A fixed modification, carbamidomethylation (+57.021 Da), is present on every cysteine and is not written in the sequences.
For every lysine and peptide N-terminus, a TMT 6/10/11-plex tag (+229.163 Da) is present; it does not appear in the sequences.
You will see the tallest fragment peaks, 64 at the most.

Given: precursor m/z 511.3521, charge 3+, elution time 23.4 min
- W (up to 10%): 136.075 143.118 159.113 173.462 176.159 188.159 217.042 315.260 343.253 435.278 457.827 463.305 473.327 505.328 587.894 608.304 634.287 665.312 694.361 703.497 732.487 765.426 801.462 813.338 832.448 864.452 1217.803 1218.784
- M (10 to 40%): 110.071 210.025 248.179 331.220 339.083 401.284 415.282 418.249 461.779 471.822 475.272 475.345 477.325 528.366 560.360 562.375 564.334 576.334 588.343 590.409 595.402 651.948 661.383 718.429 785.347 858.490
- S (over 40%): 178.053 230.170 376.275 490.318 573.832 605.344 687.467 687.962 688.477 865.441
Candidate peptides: {"IKEIITK": "tentative, 50%", "IKELLTK": "tentative, 50%"}
Fragment ions under the best match: 230.170 = intact tag | 315.260 = a1+ | 343.253 = b1+ | 376.275 = y1+ | 415.282 = b3++ | 463.305 = b4-NH3++ | 471.822 = b4++ | 477.325 = y2+ | 528.366 = b5++ | 590.409 = y3+ | 595.402 = y6++ | 703.497 = y4+

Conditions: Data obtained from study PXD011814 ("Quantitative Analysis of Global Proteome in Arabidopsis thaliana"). The sample originates from Arabidopsis thaliana. Sample details: material: seedling. Enzyme: trypsin. The instrument in this experiment was Q Exactive; ions were fragmented by HCD.